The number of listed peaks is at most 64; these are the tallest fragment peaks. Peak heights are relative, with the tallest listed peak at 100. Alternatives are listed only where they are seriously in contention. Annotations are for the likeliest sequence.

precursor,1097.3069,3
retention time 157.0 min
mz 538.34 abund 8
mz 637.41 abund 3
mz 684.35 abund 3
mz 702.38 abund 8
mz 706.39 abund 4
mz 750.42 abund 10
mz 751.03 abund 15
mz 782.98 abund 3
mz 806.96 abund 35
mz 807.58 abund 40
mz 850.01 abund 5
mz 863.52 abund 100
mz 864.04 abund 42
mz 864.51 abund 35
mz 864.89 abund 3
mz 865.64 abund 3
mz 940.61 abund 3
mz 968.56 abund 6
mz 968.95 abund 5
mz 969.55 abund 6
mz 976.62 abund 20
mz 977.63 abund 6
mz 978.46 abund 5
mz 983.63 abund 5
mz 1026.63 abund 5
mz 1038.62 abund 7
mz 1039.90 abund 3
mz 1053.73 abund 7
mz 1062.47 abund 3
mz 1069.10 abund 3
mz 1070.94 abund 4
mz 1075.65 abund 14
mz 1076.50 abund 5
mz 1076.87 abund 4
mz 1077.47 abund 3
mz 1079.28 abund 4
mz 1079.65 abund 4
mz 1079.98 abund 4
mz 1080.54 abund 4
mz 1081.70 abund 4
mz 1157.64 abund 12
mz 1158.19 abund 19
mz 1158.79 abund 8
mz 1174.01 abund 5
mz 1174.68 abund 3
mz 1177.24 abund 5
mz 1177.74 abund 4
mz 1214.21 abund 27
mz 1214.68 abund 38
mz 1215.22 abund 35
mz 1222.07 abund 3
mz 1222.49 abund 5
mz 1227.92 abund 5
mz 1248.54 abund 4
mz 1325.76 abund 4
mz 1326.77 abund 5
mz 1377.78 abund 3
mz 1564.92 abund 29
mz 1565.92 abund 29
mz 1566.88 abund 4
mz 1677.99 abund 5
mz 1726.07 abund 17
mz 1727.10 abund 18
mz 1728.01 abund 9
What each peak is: y2 +SK[TMTpro] (538.34), y3 +V (637.41), y5 +PE (863.52), y6 +L (976.62), y7 +V (1075.65), y9 +SY (1325.76), y12 +PAA (1564.92), y12^2 (782.98), y13 +I (1677.99), b7 (968.56), b12^2 (750.42), b13^2 +L (806.96), b14 +I (1726.07), b18^2 (1026.63), b20^2 +YV (1157.64), b21^2 +L (1214.68), a7 (940.61), y6 M+1 (977.63), y7 M+1 (1076.50), y12 M+1 (1565.92), b14 M+1 (1727.10)
Candidate: [TMTpro]-SLVHAGVPASYLLIPAASYVLPEVSK[TMTpro] [good]
Chemical formula: C142[13C]14H251N31[15N]4O41; Explained intensity: 50%; Bond coverage: 11 of 25; Species: Homo sapiens; Measured neutral mass: 3288.899 Da; Stretches of unproven order: S1-V7, P8-L12, P15-A17, P22-E23, S25-K26

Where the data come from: This sample is of Homo sapiens origin. Chemical proteomic (activity-based protein profiling) study of bicyclopyrrolidine acrylamide stereoprobes to find proteins they engage stereoselectively in human cancer cells, leading to a TRMT112 ligand that acts only in the METTL5 complex. These runs are fractions of one TMT multiplex from protein-directed ABPP in Ramos cells pretreated with non-alkyne competitors or DMSO and then with stereomatched alkyne probes. Conditions of this sample: strain: Ramos; material: cells; extract: streptavidin enrichment of probe-labelled proteins (protein-directed ABPP); method: TMT multiplex, MS3, Orbitrap; multiplexed conditions: DMSO or competitors FWG-1A, FWG-1B, FWG-2A, FWG-2B (50 µM, 3 h) followed by alkyne probes FWG-3A, FWG-3B, FWG-4A, FWG-4B (10 µM, 1 h); fraction: 01. The proteins had been digested by trypsin. Fragmentation type: CID. Fragment tolerance: 0.5 m/z.